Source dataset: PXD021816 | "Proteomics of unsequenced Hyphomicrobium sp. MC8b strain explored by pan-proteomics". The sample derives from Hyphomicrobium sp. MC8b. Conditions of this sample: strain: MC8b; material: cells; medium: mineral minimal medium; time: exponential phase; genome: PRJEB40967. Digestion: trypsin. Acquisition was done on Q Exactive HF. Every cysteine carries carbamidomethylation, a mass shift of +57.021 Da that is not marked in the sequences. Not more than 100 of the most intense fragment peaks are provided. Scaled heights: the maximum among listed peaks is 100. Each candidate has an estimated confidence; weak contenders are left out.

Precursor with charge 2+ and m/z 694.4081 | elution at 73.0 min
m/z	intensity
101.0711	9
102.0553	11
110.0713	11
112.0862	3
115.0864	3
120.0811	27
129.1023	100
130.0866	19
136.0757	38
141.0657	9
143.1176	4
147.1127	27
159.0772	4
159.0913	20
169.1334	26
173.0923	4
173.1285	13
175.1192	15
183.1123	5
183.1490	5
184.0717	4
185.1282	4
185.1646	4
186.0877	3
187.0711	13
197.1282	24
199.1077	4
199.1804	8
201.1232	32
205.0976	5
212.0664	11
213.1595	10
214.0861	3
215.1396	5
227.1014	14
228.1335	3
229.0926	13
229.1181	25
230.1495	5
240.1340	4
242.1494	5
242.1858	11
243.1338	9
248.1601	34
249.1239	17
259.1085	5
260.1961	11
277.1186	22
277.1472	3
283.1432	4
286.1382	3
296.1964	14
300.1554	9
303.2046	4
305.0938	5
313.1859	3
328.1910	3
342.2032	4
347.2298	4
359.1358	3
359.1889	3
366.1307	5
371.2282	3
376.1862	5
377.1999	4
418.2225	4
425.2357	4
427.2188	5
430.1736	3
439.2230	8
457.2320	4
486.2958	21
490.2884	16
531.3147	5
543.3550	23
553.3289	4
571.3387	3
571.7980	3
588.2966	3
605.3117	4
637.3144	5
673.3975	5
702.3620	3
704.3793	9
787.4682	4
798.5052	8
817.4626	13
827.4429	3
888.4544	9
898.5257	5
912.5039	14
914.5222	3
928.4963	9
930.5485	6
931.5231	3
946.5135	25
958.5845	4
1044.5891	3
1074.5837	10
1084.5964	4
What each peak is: nothing assigned
Peptide call: no peptide assigned
Precursor neutral mass: 1386.802 Da